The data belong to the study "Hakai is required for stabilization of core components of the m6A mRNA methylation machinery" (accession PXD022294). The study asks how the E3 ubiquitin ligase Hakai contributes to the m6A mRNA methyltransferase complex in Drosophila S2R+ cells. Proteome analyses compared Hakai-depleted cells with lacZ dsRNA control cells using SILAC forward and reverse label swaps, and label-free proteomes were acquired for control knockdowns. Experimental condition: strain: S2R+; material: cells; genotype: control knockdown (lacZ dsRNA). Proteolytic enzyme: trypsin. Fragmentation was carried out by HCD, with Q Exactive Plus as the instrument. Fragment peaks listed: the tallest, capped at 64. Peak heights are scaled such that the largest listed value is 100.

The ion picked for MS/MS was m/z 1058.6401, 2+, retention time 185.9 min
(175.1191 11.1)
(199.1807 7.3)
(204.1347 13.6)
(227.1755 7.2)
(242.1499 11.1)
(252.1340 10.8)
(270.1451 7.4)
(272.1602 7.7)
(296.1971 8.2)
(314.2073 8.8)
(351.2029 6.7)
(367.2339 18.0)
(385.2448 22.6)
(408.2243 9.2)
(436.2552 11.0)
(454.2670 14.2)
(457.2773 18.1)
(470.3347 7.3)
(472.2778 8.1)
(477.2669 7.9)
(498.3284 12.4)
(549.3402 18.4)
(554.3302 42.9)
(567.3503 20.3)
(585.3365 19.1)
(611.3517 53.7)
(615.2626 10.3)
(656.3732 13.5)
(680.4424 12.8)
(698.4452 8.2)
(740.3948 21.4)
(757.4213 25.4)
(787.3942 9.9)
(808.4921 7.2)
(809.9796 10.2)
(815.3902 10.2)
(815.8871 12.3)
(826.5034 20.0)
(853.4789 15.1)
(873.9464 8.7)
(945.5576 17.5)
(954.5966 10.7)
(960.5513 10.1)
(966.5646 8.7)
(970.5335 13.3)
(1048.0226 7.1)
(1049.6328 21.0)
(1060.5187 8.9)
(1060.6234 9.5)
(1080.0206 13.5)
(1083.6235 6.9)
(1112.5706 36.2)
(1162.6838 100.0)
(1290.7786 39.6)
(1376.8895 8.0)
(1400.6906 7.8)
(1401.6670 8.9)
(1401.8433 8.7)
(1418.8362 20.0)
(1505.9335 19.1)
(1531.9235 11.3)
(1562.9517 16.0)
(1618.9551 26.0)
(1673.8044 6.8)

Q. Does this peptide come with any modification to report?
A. No, none.

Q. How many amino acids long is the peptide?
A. Its length is 21 residues.

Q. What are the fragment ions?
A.
204.1347  y2
457.2773  y5
554.3302  y6
611.3517  y7
740.3948  y8
853.4789  y9
966.5646  y10
1162.6838  y12
1290.7786  y13
1418.8362  y14
1531.9235  y15
1618.9551  y16
809.9796  y16(2+)
945.5576  y19(2+)
227.1755  b2
314.2073  b3
385.2448  b4
498.3284  b5
698.4452  b7
826.5034  b8
954.5966  b9
1376.8895  b13
1505.9335  b14
1562.9517  b15
296.1971  b3-18
367.2339  b4-18
567.3503  b6-18
808.4921  b8-18
199.1807  a2
470.3347  a5
1049.6328  precursor-18(2+)
242.1499  internal-LQ
252.1340  internal-GPP
272.1602  internal-LSA
351.2029  internal-PPGV
408.2243  internal-PPGVG

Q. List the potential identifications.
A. LLSALSLQKPVLLEGPPGVGK - very high

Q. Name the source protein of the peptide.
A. Midasin (Dmel\CG13185, A8DYB0), residues 1786 to 1806; the same sequence is also encoded elsewhere (other genes: 1).

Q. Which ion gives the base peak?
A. The peak at m/z 1162.6838 comes from y12, that is, the last 12 residues (PVLLEGPPGVGK), charge 1+.

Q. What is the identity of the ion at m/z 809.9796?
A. Peak m/z 809.9796 -> y16(2+): the last 16 residues (SLQKPVLLEGPPGVGK), charge 2+.

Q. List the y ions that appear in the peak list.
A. y2, y5, y6, y7, y8, y9, y10, y12, y13, y14, y15, y16 and y19.